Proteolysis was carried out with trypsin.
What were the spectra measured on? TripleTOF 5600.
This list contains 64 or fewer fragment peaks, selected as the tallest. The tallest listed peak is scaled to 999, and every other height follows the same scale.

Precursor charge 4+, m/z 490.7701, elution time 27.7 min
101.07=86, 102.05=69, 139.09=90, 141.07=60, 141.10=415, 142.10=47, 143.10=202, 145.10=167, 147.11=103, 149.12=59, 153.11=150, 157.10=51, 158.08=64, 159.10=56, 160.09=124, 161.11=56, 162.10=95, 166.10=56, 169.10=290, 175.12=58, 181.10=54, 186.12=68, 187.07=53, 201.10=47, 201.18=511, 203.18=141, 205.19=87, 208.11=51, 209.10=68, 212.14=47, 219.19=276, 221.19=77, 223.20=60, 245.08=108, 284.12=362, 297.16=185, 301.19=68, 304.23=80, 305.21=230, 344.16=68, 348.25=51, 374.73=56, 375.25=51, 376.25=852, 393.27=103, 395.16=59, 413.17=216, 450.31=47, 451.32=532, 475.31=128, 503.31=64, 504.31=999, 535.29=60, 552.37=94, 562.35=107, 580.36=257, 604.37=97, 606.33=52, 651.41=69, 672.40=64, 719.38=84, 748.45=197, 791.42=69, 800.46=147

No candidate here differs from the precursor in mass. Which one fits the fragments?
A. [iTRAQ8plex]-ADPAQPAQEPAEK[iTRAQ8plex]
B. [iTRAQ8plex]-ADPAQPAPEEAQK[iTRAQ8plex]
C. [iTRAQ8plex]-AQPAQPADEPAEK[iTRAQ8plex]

C; [iTRAQ8plex]-AQPAQPADEPAEK[iTRAQ8plex]. The b and y ions that match come to 6 for A, 2 for B and 9 for C.

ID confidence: 0.99
Peak assignments: Imm-Q = 101.07, Imm-E = 102.05, internal-PAD = 284.12, internal-QPA = 297.16, cleaved tag = 305.21, a1 = 348.25, y4²⁺ = 374.73, b1 = 376.25, y1 = 451.32, b2 = 504.31, y2-H2O = 562.35, y2 = 580.36, y3 = 651.41, b4 = 672.40, y4 = 748.45, b5 = 800.46